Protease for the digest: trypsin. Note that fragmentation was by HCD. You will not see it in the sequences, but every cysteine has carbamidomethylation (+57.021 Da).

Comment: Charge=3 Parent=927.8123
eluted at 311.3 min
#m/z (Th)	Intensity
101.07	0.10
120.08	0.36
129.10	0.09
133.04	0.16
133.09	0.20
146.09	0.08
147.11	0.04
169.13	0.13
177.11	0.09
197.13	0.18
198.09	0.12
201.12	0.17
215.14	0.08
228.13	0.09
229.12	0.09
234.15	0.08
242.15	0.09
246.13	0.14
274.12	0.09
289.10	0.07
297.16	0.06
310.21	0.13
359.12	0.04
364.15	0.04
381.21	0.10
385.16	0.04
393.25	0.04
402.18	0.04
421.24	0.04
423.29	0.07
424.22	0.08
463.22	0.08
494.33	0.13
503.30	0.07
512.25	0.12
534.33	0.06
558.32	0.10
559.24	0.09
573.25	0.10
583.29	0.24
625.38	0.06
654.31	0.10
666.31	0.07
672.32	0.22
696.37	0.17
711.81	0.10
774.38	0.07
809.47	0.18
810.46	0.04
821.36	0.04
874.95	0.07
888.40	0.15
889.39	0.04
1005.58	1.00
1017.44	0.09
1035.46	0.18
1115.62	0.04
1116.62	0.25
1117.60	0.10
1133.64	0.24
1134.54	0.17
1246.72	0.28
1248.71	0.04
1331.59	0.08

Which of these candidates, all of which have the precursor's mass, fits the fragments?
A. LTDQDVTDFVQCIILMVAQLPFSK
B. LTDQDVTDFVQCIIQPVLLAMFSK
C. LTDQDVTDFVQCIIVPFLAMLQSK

Final answer: B, LTDQDVTDFVQCIIQPVLLAMFSK.

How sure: very high, 99%
Annotated peaks: y1 (147.11), y2 (234.15), y3 (381.21), y4 (512.25), y5 (583.29), y6 (696.37), y7 (809.47), y9 (1005.58), y9++ (503.30), y10 (1133.64), y11 (1246.72), b2 (215.14), b5 (573.25), b6 (672.32), b8 (888.40), b9 (1035.46), b10 (1134.54), y1-H2O (129.10), y10-H2O (1115.62), y10-NH3 (1116.62), y10-H2O++ (558.32), b2-H2O (197.13), b6-H2O (654.31), b9-H2O (1017.44), int(VT) (201.12), int(VQ) (228.13), int(IQ) (242.15), int(CI-CO) (246.13), int(CI) (274.12), int(QC) (289.10), int(PVL) (310.21), int(DQD) (359.12), int(TDF) (364.15), int(QCI) (402.18), int(PVLL) (423.29), int(VTDF) (463.22), int(PVLLA) (494.33), Imm-Q (101.07), Imm-F (120.08), Imm-C(cam) (133.04)